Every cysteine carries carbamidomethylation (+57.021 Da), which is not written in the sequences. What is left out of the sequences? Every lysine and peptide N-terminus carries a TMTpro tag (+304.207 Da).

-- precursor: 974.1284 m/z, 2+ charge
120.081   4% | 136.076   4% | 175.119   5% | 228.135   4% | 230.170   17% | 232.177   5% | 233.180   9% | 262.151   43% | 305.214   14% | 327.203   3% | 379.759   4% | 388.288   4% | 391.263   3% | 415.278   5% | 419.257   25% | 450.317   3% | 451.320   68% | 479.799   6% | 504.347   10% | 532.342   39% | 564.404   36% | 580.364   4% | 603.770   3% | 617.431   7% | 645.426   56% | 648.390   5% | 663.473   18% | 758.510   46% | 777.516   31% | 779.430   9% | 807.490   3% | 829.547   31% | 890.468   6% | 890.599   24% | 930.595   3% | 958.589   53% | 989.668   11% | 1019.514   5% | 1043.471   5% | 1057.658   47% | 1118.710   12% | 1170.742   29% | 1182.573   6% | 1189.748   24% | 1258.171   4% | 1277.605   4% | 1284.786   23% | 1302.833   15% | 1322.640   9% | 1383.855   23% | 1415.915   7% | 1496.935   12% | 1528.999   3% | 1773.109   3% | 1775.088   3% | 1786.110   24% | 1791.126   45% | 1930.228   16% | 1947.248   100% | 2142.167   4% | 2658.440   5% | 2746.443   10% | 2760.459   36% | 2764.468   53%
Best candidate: NLLLAEVINVIK, 0.99
PTMs: only the fixed ones | Formula: C78[13C]14H161N17[15N]4O23 | Calculated mass: 1946.2425 Da | Bonds covered: 11 of 11 | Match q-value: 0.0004 | Stretches of unproven order: none
Peak identities:
451.320,y1
564.404,y2
663.473,y3
777.516,y4
890.599,y5
989.668,y6
1118.710,y7
1189.748,y8
1302.833,y9
1415.915,y10
1528.999,y11
419.257,b1
532.342,b2
645.426,b3
758.510,b4
829.547,b5
958.589,b6
1057.658,b7
1170.742,b8
1284.786,b9
1383.855,b10
1496.935,b11
391.263,a1
504.347,a2
617.431,a3
930.595,a6
1947.248,parent
228.135,internal-IN
327.203,internal-VIN
305.214,cleaved tag

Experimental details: The sample was taken from Python bivittatus. The study asks how post-prandial cardiac hypertrophy in Burmese pythons regresses during fasting after a meal. Python ventricular tissue from several feeding timepoints (2 pythons per timepoint, 2 preparations per ventricle) was profiled by TMT-based proteomics alongside transcriptomics, and FoxO1 function was tested in cultured cardiomyocytes treated with post-fed python plasma. The sample: material: heart ventricle tissue; mixed: pooled feeding timepoints (TMT multiplex). Peptides were generated by digestion with trypsin. These spectra were measured on Q Exactive HF-X. Where isotope peaks gave a fragment's charge, it was converted to its singly charged m/z.